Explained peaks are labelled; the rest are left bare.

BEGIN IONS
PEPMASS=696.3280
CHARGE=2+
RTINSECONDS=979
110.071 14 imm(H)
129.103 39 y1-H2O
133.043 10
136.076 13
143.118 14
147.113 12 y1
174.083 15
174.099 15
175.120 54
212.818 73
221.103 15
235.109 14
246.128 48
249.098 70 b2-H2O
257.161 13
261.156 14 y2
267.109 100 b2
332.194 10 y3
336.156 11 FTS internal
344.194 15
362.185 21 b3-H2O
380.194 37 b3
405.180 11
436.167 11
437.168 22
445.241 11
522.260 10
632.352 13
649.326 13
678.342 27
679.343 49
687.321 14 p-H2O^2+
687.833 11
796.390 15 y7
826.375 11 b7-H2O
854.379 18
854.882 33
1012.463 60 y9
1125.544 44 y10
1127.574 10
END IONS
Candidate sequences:
  EHISEFTSEANK	99%
Modified residues: none
Elemental formula: C59H90N16O23
Theoretical neutral mass: 1390.6365 Da
Bond coverage: 6 of 11
Source protein: 2',3'-cyclic-nucleotide 3'-phosphodiesterase (cnp, A0AC58J1L0)
Residues: 222-233
Observed mass: 1390.641 Da

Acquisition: Species: Danio rerio. Conditions of this sample: material: gastrointestinal tract. For digestion, trypsin was used. The measurements used Q Exactive HF as the mass spectrometer and HCD for fragmentation.